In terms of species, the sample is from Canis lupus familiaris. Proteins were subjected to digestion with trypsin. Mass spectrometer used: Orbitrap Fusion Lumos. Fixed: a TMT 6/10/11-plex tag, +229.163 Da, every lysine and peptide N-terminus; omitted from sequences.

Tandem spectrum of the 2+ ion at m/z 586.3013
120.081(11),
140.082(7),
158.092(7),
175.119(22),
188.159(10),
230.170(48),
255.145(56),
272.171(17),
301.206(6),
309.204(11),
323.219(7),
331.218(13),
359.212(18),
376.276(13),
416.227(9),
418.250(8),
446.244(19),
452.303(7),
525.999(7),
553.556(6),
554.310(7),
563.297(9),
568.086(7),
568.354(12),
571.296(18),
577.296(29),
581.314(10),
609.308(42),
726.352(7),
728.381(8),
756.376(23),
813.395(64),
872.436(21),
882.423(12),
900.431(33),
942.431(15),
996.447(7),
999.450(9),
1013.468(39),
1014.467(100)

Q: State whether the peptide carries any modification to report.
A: None.

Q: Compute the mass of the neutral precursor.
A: Take the m/z, subtract 1.00728, multiply what remains by 2, and you get 1170.588 Da.

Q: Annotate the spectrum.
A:
y1 +R 175.119
y2 +P 272.171
y4 +GS 416.227
y5 +F 563.297
y6 +Y 726.352
b1 +E 359.212
b2 +S 446.244
b3 +Y 609.308
b4 +F 756.376
b5 +G 813.395
b6 +S 900.431
y1-NH3 158.092
y2-NH3 255.145
b6-H2O 882.423
a1 331.218
a2 418.250
a3 581.314
a4 728.381
a6 872.436
precursor-H2O^2+ 577.296
Imm-F 120.081
cleaved tag 230.170

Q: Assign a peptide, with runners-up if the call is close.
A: ESYFGSPR
Chance of being right: 99%

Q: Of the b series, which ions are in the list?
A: b1, b2, b3, b4, b5 and b6.

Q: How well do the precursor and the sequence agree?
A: The theoretical m/z is 586.3009, which gives an error of +0.7 ppm.

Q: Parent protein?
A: Sad1 and UNC84 domain containing 2 (SUN2, A0A8C0Q9P0), residues 120 to 127.